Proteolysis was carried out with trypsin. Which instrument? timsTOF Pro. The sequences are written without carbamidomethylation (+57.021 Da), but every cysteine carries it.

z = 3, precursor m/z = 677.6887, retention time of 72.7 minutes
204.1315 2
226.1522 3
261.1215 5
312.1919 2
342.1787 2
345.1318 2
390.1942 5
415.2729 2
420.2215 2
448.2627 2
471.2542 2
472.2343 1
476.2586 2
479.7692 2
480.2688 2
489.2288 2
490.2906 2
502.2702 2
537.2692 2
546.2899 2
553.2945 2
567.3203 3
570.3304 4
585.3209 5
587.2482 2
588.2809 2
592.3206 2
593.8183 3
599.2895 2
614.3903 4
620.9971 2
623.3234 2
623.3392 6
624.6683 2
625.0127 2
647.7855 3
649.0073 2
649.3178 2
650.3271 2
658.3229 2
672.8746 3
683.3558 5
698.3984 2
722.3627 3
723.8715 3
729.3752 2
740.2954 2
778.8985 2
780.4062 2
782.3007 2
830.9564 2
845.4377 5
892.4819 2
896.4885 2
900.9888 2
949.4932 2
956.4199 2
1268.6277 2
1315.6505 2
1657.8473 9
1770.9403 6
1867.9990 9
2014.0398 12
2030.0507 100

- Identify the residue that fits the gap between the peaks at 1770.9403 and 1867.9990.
  Taking the difference yields 97.0587, in agreement with proline (P), residue mass 97.0528.

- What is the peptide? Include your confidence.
  YPITLQELYNIHGVGEGK - confident

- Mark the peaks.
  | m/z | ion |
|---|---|
| 204.1315 | y2 |
| 261.1215 | b2 |
| 312.1919 | int. PIT |
| 342.1787 | y7^2 |
| 390.1942 | y4 |
| 471.2542 | y5-18 |
| 472.2343 | y5-17 |
| 537.2692 | y10^2 |
| 546.2899 | y6 |
| 570.3304 | b5-18 |
| 593.8183 | y11^2 |
| 649.3178 | y12-18^2 |
| 658.3229 | y12^2 |
| 683.3558 | y7 |
| 698.3984 | b6-18 |
| 722.3627 | y13^2 |
| 778.8985 | y14^2 |
| 845.4377 | b7 |
| 1315.6505 | y12 |
| 1657.8473 | y15 |
| 1770.9403 | y16 |
| 1867.9990 | y17 |

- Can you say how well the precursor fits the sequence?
  A theoretical m/z of 677.6897 puts the error at -1.5 ppm.

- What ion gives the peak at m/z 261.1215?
  The ion b2 gives the peak at m/z 261.1215; it corresponds to the first 2 residues (YP), charge 1+.

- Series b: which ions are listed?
  b2 and b7.